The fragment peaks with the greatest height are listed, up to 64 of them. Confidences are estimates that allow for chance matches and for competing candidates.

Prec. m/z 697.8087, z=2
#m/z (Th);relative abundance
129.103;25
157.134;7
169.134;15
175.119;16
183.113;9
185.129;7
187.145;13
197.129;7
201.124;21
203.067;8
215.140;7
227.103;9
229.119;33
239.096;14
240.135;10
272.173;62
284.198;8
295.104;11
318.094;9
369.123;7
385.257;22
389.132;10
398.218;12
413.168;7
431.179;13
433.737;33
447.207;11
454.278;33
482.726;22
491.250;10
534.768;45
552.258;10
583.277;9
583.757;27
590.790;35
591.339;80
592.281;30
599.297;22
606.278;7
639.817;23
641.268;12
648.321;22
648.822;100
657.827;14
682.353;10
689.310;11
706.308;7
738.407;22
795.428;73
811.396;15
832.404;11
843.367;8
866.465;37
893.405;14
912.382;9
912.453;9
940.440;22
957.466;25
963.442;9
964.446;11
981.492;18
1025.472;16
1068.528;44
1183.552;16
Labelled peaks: 175.119 is y1; 201.124 is a2; 203.067 is internal-DS; 229.119 is b2; 272.173 is y2; 318.094 is internal-DSD; 385.257 is y3; 389.132 is internal-DSDA; 398.218 is y7-H3PO4^2; 413.168 is b4-H2O; 431.179 is b4; 433.737 is y8-H3PO4^2; 447.207 is y7^2; 454.278 is y4-H3PO4; 482.726 is y8^2; 491.250 is y9-H3PO4^2; 534.768 is y10-H3PO4^2; 552.258 is y4; 583.757 is y10^2; 591.339 is y5-H3PO4; 592.281 is y11-H3PO4^2; 641.268 is y11^2; 648.822 is precursor-H3PO4^2; 689.310 is y5; 706.308 is b7; 738.407 is y6-H3PO4; 795.428 is y7-H3PO4; 843.367 is b8; 866.465 is y8-H3PO4; 893.405 is y7; 912.382 is b9-H3PO4; 964.446 is y8; 981.492 is y9-H3PO4; 1025.472 is b10-H3PO4; 1068.528 is y10-H3PO4; 1183.552 is y11-H3PO4
Best match: LDSDAGFHS[Phospho]LPR
P(correct): 99%
PTMs: phosphorylation on S9
Elemental formula: C57H88N17O22P
Theoretical neutral mass: 1393.6027 Da
Precursor mass error: +0.1 ppm
Explained intensity: 71%
Bond coverage: 9 of 11
Neutral mass: 1393.603 Da
Residues the ladder does not order: S3-D4, G6-F7

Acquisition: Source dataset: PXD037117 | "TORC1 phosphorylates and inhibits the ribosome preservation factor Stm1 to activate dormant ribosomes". Species in the dataset: Saccharomyces cerevisiae and Homo sapiens. Recorded for this sample: extract: phosphopeptides (Fe(III)-IMAC enrichment). Instrument for these spectra: Orbitrap Fusion Lumos.